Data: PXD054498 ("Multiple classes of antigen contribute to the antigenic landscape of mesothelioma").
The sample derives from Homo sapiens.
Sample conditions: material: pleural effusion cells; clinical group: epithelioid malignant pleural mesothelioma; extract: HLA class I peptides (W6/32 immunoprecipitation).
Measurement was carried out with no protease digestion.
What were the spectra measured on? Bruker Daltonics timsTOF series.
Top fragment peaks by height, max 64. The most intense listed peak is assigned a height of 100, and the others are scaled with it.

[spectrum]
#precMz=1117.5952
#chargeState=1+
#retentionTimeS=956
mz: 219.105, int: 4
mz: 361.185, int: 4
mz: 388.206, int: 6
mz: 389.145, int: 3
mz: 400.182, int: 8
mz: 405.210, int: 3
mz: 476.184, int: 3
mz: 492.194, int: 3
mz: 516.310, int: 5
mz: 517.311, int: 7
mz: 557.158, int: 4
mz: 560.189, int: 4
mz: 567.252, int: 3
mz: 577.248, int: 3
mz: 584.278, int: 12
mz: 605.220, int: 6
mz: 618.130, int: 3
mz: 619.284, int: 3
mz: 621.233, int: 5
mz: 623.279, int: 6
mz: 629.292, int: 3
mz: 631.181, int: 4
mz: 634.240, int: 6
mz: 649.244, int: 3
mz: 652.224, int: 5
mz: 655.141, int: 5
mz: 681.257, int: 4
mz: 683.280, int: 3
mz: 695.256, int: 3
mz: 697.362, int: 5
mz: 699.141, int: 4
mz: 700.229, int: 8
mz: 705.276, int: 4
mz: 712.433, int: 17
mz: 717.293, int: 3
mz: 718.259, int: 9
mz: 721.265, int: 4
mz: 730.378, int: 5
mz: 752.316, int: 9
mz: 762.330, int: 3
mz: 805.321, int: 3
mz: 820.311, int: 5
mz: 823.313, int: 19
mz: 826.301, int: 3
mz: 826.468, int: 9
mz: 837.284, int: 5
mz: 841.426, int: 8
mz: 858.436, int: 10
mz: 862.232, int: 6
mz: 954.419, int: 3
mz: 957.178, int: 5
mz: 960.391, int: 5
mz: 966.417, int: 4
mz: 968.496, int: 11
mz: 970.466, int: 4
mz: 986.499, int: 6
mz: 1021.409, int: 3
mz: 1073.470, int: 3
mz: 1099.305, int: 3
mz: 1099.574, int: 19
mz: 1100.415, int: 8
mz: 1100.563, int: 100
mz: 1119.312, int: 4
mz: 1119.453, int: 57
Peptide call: QYNPVKQQL, probability 99%
Monoisotopic mass: 1116.5928 Da | Error: -4.3 ppm | Share of listed intensity explained: 41% | Backbone bonds with an ion: 6 of 8 | Order not fixed by the main ion series: Q1-Y2, P4-V5
Fragment annotation: 388.21: y_3 | 516.31: y_4 | 584.28: b_5-H2O | 712.43: y_6 | 730.38: b_6 | 826.47: y_7 | 841.43: b_7-NH3 | 858.44: b_7 | 968.50: b_8-H2O | 986.50: b_8 | 1099.57: p-H2O | 1100.56: p-NH3